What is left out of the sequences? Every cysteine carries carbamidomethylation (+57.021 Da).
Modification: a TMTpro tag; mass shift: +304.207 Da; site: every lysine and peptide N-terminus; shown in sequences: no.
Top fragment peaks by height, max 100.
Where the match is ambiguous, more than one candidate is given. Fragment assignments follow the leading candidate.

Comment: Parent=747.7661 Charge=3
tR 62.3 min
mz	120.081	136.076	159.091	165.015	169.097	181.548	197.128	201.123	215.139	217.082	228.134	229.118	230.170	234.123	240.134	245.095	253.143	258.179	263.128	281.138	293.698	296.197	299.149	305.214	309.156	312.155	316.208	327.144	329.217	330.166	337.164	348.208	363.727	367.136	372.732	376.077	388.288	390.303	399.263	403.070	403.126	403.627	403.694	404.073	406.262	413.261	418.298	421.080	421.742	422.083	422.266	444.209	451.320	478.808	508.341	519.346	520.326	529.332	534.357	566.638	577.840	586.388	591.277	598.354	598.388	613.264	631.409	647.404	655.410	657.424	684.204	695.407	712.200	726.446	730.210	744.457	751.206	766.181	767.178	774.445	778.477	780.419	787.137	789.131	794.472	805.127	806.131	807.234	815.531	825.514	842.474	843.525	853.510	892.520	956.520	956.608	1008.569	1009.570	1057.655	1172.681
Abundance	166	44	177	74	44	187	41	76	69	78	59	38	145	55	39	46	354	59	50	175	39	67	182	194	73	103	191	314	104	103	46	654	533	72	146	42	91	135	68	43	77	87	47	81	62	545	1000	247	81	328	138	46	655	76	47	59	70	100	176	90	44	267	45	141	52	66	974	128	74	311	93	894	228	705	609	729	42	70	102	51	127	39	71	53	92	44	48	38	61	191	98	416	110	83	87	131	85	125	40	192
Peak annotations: 451.320 [y1 +K] | 598.354 [y2 +M[Oxidation]] | 695.407 [y3 +P] | 348.208 [y3++] | 842.474 [y4 +F] | 421.742 [y4++] | 956.520 [y5 +N] | 418.298 [b1 +L] | 586.388 [b3 +PA] | 657.424 [b4 +A] | 744.457 [b5 +S] | 843.525 [b6 +V] | 956.608 [b7 +L] | 1057.655 [b8 +T] | 1172.681 [b9 +D] | 534.357 [y2-CH4SO] | 631.409 [y3-CH4SO] | 316.208 [y3-CH4SO++] | 778.477 [y4-CH4SO] | 892.520 [y5-CH4SO] | 726.446 [b5-H2O] | 825.514 [b6-H2O] | 390.303 [a1] | 815.531 [a6] | 169.097 [PA internal] | 197.128 [LT-H2O internal] | 201.123 [DI-CO internal] | 215.139 [LT internal] | 217.082 [TD internal] | 228.134 [IN internal] | 229.118 [DI internal] | 240.134 [PAA internal] | 245.095 [PM[Oxidation] internal] | 312.155 [LTD-H2O internal] | 330.166 [LTD internal] | 444.209 [TDIN internal] | 120.081 [immonium F] | 305.214 [cleaved tag]
Proposed sequence: LPAASVLTDINFPM[Oxidation]K
Assignment confidence: 99%
Other possibilities: none found
Mods: oxidation on M14
Theoretical neutral mass: 2240.2736 Da
Precursor error: +1.3 ppm
Intensity explained: 56%
Protein match: Adhesion G protein-coupled receptor B3 (Adgrb3, Q80ZF8)
Organism: Mus musculus
Observed mass: 2240.276 Da
Order not fixed by the main ion series: P2-A3

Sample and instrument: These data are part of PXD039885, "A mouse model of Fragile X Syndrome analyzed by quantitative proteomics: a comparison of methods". The sample is from Mus musculus. Sample details: material: cerebellum; tmt mix: wild type and Fmr1 knockout. Protease: trypsin. Setup: Orbitrap Eclipse, HCD.